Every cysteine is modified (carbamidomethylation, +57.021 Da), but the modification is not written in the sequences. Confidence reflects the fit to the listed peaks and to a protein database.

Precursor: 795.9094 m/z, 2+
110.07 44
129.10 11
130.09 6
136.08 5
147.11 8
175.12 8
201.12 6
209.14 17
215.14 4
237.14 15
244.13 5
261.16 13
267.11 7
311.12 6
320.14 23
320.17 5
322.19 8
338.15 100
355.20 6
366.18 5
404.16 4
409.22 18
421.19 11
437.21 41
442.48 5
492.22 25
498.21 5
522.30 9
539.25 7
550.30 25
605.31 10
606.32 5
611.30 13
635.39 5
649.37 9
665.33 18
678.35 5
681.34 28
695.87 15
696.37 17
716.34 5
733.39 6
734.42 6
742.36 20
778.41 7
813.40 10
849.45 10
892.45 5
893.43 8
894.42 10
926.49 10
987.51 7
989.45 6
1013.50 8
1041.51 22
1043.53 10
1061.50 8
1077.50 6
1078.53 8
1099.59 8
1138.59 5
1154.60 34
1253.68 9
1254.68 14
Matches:
- AEHVLDLAHIACNK (99%)
Elemental formula: C68H111N21O21S | Error: +3.7 ppm | Intensity explained: 71% | Backbone bonds with an ion: 12 of 13 | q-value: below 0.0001 | Observed mass: 1589.804 Da
Peak labels: imm. H = 110.07 | y1-H2O = 129.10 | y1-NH3 = 130.09 | y1 = 147.11 | int. HV-CO = 209.14 | int. HV = 237.14 | y2-NH3 = 244.13 | y2 = 261.16 | int. EH = 267.11 | b3-H2O = 320.14 | int. LAH = 322.19 | b3 = 338.15 | int. EHV = 366.18 | y3-NH3 = 404.16 | a4 = 409.22 | y3 = 421.19 | b4 = 437.21 | y4 = 492.22 | a5 = 522.30 | b5 = 550.30 | y5 = 605.31 | b6 = 665.33 | y12 2+ = 695.87 | y12 2+ isotope = 696.37 | y6 = 742.36 | b7 = 778.41 | y7 = 813.40 | b8 = 849.45 | y8 = 926.49 | y9 = 1041.51 | b10 = 1099.59 | y10 = 1154.60 | y11 = 1253.68

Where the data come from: The runs appear to be proteomic (1 µg total) injections of what may be sand samples, possibly extracted with acetic acid. They fall into two groups (e1 and e2) with three runs each. The digesting enzyme was trypsin. The experiment used HCD for fragmentation.